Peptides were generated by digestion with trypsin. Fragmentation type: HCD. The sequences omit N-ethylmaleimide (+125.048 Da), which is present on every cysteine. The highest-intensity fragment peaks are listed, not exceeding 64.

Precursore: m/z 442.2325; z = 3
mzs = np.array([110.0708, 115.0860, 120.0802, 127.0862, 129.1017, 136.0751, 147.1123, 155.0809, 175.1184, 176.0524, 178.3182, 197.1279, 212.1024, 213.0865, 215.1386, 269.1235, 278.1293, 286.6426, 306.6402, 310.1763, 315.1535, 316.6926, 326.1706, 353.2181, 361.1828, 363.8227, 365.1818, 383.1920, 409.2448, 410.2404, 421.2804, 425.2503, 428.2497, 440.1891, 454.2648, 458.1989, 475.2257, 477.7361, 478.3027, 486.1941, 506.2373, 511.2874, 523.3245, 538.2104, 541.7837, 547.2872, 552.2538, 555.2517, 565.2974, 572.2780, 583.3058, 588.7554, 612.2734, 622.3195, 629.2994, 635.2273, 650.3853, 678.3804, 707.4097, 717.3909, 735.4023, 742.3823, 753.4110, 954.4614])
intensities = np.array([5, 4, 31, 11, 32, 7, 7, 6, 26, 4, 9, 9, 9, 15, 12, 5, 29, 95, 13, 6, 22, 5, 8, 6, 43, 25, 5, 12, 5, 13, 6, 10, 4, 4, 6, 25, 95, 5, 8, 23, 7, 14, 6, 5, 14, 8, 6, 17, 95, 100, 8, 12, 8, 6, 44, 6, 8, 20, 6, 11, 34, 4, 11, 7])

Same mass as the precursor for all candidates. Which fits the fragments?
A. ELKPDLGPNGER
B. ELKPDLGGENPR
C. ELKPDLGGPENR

Pick A, ELKPDLGPNGER. Tally of matched b and y ions: 13 for A, 11 for B and 11 for C.

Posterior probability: 0.99
Matched peaks: 175.1184 [y1], 361.1828 [y3], 475.2257 [y4], 572.2780 [y5], 286.6426 [y5^2], 629.2994 [y6], 315.1535 [y6^2], 742.3823 [y7], 954.4614 [y9], 477.7361 [y9^2], 541.7837 [y10^2], 583.3058 [b5], 753.4110 [b7], 458.1989 [y4-NH3], 555.2517 [y5-NH3], 278.1293 [y5-NH3^2], 612.2734 [y6-NH3], 306.6402 [y6-NH3^2], 353.2181 [b3-H2O], 565.2974 [b5-H2O], 678.3804 [b6-H2O], 735.4023 [b7-H2O], 215.1386 [a2], 127.0862 [internal GP-CO], 155.0809 [internal GP], 212.1024 [internal PN], 213.0865 [internal PD], 269.1235 [internal GPN], 326.1706 [internal PDL], 383.1920 [internal PDLG], 454.2648 [internal LKPD]